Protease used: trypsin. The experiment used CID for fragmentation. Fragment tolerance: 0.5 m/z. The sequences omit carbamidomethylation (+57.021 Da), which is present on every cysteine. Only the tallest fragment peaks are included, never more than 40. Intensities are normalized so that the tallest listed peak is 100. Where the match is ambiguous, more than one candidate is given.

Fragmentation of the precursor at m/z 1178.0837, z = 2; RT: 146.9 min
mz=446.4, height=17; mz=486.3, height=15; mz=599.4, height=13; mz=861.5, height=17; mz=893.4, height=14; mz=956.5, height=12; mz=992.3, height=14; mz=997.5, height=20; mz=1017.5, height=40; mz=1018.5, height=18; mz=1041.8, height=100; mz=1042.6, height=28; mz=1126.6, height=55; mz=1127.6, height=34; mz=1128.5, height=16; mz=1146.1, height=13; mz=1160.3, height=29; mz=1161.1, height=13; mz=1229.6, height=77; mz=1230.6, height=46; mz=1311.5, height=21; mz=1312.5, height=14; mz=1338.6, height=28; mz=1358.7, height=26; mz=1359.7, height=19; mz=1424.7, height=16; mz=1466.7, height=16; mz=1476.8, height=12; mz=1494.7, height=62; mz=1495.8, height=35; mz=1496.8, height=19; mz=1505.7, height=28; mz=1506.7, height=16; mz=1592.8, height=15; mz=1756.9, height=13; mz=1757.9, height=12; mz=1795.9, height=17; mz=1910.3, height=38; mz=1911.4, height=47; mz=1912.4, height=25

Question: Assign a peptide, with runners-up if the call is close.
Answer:
* SADVLIFDRPDEFSMADVLSK [0.99]

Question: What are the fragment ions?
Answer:
446.4: y4
997.5: y9
1126.6: y10
1338.6: y12
1494.7: y13
1756.9: y15
992.3: y17^2
1041.8: y18^2
486.3: b5
599.4: b6
861.5: b8
1017.5: b9
1229.6: b11
1358.7: b12
1505.7: b13
1592.8: b14
1476.8: y13-H2O
1018.5: b9 iso1
1127.6: y10 iso1
1230.6: b11 iso1
1359.7: b12 iso1
1495.8: y13 iso1
1506.7: b13 iso1
1757.9: y15 iso1